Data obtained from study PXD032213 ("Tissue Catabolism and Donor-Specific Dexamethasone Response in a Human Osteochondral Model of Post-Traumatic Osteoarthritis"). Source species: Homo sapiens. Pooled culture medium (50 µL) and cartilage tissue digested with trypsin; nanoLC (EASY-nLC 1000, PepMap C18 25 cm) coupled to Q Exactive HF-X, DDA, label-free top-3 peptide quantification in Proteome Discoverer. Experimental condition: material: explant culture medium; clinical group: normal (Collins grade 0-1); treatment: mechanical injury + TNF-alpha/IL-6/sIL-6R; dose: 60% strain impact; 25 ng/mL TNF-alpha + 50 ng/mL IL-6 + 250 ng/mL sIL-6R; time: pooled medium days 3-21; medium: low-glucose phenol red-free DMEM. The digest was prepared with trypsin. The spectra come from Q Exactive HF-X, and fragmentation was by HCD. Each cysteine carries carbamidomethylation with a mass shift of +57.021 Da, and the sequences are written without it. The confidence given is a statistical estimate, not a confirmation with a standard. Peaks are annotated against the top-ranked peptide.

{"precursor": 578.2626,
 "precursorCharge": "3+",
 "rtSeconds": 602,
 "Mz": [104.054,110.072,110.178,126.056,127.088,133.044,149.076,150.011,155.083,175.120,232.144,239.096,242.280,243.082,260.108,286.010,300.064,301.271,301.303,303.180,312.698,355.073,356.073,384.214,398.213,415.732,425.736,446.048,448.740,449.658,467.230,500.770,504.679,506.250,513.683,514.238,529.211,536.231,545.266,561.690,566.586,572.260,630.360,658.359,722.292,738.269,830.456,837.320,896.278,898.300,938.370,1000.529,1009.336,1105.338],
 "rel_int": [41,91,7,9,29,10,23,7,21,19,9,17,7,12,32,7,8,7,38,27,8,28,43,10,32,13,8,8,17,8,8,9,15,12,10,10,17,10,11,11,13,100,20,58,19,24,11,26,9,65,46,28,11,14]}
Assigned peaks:
175.120 → y1 +R
536.231 → y4 +NSC
722.292 → y6 +GE
837.320 → y7 +D
938.370 → y8 +T
545.266 → b5
658.359 → b6 +L
398.213 → b7(2+) +H
448.740 → b8(2+) +T
506.250 → b9(2+) +D
260.108 → y4-NH3(2+)
529.211 → y9-H2O(2+)
630.360 → a6
572.260 → parent-H2O(3+)
467.230 → internal LHTD
110.072 → immonium H
133.044 → immonium C(cam)
Rank 1: RAETSLHTDGENSCR (99%)
Mods: only the fixed ones; Calculated monoisotopic mass: 1731.7595 Da; Backbone bonds with an ion: 7 of 14; Protein match: Xylosyltransferase 1 (XYLT1, Q86Y38); Position in protein: 662-676; Taxon: Homo sapiens